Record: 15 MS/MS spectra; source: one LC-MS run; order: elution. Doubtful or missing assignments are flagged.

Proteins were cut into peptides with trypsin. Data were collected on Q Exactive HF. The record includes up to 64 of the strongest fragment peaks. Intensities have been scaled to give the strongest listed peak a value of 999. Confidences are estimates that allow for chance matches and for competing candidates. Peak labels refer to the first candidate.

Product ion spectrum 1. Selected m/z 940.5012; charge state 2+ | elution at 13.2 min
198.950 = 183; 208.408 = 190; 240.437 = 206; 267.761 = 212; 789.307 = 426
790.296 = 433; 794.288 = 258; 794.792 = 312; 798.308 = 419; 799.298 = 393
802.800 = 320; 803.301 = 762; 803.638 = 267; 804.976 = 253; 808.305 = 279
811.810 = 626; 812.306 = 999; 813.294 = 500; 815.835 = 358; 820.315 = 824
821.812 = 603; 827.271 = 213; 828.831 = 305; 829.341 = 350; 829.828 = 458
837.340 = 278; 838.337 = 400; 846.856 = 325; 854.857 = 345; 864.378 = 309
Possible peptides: unidentified

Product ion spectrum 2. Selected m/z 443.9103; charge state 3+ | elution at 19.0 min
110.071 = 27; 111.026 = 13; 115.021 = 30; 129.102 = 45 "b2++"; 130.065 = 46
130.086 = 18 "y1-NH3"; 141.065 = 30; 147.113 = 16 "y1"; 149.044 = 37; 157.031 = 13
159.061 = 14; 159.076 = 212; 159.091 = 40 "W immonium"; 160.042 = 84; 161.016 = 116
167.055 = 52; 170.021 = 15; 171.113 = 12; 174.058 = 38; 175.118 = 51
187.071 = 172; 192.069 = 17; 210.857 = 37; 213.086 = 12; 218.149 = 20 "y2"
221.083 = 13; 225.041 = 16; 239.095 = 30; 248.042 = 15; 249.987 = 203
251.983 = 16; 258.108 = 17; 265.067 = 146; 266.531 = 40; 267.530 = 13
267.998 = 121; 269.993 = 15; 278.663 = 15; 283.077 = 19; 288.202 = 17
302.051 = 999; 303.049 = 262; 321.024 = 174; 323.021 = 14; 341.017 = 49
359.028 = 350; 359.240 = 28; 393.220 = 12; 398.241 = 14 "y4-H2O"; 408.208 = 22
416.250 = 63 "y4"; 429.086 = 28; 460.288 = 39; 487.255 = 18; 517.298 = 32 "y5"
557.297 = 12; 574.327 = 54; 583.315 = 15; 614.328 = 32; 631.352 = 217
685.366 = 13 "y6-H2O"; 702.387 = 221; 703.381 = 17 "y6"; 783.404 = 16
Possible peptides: {"KKDGPTWTPTAK": "probable, 90%"}
Formula: C60H96N16O18
Bonds covered: 6 of 11
Probable second peptide in the scan: DAAGNTALR, charge 2, m/z 444.73; its peaks: y1 175.118, b2 187.071, b3 258.108, y2 288.202, y3 359.240, y4 460.288, y5 574.327, y6 631.352, y7 702.387

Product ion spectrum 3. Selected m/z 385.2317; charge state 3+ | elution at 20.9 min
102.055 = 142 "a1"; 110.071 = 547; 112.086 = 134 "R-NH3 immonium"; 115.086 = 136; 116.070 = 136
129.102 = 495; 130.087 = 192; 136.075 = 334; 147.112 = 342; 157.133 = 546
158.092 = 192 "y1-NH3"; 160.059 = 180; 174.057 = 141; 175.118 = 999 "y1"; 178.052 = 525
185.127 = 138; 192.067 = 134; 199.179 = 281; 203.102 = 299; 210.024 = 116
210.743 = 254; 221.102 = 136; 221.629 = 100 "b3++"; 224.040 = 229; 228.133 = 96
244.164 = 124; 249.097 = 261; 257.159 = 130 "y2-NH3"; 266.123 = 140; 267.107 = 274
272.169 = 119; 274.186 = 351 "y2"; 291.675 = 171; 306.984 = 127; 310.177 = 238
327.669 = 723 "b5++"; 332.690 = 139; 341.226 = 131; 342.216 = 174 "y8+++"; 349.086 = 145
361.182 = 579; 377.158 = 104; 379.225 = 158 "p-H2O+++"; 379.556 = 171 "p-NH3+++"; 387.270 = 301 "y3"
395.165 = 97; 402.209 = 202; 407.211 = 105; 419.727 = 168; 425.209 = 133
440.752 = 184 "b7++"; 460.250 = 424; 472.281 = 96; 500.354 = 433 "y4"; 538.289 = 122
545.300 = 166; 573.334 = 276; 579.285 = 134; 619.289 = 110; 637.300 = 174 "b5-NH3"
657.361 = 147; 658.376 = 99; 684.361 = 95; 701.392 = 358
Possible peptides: {"ERRPDLIVR": "probable, 85%"}
Formula: C49H88N18O14
Bonds covered: 6 of 8
Probable second peptide in the scan: ALEHQIVGER, charge 3, m/z 384.54; its peaks: b2 185.127, y3 361.182, y4 460.250, y5 573.334, b5 579.285, y6 701.392

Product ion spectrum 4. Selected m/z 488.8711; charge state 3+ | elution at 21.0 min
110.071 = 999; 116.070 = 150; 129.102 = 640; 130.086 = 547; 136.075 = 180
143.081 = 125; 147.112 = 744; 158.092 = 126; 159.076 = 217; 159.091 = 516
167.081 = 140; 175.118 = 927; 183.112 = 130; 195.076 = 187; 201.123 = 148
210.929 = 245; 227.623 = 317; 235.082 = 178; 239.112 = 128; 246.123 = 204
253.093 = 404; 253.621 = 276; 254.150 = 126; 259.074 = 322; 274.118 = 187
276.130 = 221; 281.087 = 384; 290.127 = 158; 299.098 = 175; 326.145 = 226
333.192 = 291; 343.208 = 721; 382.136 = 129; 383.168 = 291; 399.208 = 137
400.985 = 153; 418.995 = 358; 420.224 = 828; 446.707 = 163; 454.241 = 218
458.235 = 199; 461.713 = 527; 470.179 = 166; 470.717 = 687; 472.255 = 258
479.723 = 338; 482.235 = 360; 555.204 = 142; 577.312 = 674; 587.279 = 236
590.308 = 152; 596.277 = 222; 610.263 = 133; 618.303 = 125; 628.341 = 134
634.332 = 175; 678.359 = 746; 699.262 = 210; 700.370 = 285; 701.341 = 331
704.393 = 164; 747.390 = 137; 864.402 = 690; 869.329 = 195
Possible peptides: unassigned

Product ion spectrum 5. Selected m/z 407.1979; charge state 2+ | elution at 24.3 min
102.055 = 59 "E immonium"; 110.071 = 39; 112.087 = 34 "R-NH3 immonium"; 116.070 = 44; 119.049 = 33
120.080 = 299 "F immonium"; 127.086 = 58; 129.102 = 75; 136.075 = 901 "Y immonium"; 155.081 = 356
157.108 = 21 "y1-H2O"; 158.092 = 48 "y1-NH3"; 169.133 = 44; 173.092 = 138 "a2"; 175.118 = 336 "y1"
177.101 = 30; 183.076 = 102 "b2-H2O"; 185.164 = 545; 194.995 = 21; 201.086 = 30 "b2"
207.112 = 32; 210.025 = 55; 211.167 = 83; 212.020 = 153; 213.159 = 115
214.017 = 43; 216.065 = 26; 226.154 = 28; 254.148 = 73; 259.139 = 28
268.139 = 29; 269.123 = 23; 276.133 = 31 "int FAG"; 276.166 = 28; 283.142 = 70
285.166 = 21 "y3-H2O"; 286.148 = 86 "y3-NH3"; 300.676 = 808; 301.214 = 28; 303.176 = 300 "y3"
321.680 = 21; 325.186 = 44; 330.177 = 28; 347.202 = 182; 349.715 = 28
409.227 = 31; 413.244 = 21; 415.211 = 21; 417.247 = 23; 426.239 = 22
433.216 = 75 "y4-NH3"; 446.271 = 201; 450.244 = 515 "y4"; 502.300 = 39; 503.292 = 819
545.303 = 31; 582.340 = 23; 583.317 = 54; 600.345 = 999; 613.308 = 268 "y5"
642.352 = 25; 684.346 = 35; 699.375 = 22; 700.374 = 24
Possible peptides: {"AEYFAGR": "uncertain, 55%"}

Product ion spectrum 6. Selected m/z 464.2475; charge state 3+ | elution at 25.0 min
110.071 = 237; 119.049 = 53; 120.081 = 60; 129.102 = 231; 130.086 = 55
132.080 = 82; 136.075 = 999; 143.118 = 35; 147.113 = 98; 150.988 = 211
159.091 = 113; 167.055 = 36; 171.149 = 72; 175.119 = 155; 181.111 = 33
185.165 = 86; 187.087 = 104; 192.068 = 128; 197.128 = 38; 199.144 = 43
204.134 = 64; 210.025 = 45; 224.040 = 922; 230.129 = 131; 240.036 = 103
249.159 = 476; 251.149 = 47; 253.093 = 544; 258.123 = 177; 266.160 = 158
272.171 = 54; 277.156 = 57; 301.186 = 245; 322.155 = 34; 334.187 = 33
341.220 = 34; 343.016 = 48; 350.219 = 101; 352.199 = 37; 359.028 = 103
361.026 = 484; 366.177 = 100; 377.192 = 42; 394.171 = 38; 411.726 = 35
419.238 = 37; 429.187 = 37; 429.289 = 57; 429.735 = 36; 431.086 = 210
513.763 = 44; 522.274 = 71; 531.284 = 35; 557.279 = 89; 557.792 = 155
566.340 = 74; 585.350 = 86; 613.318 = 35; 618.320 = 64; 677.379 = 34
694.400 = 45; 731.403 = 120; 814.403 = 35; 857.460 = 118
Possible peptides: no peptide assigned

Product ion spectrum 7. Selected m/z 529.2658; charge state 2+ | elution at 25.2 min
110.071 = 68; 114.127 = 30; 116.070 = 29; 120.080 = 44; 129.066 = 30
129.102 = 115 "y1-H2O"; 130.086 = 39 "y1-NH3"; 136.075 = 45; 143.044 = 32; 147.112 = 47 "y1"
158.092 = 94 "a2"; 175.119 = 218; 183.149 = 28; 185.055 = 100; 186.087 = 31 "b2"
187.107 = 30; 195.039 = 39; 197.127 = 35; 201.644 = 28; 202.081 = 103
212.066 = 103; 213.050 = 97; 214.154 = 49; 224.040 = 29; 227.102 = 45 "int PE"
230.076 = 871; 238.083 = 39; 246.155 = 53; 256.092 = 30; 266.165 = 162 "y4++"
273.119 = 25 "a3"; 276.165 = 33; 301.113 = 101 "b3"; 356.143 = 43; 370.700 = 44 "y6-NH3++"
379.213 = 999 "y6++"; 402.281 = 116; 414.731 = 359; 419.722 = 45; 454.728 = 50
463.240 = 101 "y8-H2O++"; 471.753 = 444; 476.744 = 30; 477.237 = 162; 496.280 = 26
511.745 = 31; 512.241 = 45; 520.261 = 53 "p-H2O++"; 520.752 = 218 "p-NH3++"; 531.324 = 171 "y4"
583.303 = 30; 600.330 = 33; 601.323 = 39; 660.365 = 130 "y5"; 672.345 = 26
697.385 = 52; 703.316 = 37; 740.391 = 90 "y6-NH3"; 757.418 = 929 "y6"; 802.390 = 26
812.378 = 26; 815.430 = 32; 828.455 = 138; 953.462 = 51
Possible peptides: {"NADPERVEK": "uncertain, 60%"}

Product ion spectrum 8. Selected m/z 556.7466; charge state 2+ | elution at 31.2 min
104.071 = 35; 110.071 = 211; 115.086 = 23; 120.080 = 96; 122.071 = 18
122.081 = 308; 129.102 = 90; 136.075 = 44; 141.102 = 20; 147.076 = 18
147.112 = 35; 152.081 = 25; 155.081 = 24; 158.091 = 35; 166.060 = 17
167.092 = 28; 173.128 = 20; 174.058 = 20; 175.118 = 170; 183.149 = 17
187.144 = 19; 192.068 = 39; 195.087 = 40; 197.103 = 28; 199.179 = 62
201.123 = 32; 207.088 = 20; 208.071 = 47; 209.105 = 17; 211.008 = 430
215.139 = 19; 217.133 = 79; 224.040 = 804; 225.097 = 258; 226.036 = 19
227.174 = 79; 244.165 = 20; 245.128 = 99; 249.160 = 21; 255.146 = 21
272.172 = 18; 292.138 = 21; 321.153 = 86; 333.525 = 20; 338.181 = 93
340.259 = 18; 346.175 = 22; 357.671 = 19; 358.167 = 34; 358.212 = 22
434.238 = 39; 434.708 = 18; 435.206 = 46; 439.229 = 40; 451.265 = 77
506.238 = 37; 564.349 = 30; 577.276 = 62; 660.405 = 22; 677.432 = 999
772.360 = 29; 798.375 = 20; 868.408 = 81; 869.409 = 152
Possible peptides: no confident match
Seems to contain ions of: SHLTPFLPGHAAMER, charge 3, m/z 555.29; its peaks: y1 175.118, b2 225.097, b3 338.181, b4 439.229, y4 506.238, y5 577.276, y8 868.408

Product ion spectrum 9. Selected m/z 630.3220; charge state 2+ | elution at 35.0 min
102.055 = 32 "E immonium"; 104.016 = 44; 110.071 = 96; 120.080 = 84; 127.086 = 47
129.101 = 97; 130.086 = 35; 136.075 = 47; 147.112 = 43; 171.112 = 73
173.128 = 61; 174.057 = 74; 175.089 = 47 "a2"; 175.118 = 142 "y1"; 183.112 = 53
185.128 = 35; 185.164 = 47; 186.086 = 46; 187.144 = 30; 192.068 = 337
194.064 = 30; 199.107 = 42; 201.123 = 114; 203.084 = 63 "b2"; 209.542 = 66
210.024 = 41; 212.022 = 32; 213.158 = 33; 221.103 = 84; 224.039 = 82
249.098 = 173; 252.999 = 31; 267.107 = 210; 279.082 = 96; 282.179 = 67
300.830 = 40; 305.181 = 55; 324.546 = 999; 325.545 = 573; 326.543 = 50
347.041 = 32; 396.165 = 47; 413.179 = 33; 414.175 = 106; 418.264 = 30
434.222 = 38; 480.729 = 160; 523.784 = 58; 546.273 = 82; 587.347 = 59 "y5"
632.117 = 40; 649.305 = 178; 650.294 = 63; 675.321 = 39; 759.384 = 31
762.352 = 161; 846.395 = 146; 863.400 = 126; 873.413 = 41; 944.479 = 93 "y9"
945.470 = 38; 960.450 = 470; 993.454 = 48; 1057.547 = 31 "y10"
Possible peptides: {"AMIANGDIGEIR": "outside chance, 35%"}

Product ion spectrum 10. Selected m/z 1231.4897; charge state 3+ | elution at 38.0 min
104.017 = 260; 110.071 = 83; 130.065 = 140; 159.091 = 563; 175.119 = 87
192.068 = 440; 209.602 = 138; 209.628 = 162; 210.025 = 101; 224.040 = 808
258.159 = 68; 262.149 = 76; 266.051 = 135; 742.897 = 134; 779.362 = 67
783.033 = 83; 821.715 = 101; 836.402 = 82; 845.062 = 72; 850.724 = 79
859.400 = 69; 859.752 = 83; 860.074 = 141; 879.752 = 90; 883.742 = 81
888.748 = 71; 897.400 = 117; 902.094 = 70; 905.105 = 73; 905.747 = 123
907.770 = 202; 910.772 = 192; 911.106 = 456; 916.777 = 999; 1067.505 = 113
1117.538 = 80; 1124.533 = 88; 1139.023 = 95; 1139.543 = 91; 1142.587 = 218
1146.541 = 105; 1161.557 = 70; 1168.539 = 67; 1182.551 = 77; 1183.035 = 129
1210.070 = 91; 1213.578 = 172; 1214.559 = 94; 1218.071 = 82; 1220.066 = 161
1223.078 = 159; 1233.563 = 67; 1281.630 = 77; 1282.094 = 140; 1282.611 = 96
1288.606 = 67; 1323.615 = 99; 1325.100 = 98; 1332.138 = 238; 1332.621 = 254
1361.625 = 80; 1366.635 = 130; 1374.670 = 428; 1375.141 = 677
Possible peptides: unidentified

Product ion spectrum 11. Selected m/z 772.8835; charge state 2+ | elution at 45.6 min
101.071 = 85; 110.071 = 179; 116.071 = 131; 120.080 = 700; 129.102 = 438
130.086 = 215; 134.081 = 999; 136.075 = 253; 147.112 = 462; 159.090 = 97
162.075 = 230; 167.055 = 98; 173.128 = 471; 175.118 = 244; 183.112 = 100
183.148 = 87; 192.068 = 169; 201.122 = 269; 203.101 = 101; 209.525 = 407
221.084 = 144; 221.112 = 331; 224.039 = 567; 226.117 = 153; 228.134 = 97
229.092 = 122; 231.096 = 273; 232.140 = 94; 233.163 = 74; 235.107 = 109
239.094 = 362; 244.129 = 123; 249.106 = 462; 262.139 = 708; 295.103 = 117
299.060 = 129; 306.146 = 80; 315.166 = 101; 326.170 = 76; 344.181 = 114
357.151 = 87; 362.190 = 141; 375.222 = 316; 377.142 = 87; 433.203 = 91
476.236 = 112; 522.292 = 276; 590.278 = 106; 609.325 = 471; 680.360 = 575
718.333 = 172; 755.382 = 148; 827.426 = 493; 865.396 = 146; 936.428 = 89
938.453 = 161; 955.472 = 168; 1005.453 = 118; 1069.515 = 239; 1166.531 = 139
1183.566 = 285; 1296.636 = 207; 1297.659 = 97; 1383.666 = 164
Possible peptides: no confident match

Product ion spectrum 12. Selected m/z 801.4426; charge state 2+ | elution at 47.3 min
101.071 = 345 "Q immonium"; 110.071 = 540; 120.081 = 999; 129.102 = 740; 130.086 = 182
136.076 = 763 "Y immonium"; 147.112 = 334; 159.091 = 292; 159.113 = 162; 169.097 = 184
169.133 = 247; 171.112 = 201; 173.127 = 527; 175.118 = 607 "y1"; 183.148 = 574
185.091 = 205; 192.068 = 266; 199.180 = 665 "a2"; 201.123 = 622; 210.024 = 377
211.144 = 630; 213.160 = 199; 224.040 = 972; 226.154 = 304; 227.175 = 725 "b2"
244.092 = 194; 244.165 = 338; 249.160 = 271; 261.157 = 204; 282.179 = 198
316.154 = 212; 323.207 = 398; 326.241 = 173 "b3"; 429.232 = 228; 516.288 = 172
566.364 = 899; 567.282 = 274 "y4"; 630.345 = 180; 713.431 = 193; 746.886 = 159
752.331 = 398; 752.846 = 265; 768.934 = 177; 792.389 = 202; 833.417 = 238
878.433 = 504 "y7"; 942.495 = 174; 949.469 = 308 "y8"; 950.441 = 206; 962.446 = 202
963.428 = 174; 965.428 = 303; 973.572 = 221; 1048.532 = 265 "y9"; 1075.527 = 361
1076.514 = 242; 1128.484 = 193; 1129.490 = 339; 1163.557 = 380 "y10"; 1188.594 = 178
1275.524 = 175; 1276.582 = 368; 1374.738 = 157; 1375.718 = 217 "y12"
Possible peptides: {"LIVIDVAPVDYQTR": "probable, 90%"}
Formula: C73H120N18O22
Bonds covered: 8 of 13

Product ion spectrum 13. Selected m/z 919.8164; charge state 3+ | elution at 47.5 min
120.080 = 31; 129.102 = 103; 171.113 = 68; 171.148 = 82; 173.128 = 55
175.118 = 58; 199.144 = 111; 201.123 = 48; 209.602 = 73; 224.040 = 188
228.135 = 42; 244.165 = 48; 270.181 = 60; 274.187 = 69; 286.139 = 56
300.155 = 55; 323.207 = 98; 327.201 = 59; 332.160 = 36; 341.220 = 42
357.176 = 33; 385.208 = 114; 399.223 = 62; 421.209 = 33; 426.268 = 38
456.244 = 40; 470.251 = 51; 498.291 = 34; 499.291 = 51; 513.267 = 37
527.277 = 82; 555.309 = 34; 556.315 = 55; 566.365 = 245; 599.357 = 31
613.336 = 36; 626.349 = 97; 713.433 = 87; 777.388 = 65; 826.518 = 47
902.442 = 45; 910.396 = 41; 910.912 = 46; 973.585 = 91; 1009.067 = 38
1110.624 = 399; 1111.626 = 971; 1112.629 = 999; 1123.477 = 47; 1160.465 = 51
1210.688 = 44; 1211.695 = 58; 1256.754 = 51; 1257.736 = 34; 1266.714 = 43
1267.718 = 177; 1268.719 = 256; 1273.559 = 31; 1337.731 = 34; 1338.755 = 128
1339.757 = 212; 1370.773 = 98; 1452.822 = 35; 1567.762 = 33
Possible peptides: unidentified

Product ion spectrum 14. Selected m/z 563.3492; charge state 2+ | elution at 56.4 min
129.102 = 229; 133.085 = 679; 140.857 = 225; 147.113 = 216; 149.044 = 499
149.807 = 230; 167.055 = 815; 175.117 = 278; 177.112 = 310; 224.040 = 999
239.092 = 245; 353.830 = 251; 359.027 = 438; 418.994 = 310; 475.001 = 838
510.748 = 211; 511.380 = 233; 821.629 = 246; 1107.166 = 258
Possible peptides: no reliable match

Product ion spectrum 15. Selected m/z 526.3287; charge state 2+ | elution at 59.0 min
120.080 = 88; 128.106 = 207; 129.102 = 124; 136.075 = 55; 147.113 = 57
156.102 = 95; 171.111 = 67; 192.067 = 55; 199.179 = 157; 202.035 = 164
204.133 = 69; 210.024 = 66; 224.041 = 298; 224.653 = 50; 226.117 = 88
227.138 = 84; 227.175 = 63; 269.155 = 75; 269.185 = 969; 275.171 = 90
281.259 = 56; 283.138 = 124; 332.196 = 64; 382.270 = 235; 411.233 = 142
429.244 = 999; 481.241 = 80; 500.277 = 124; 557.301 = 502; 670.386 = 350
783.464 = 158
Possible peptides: unknown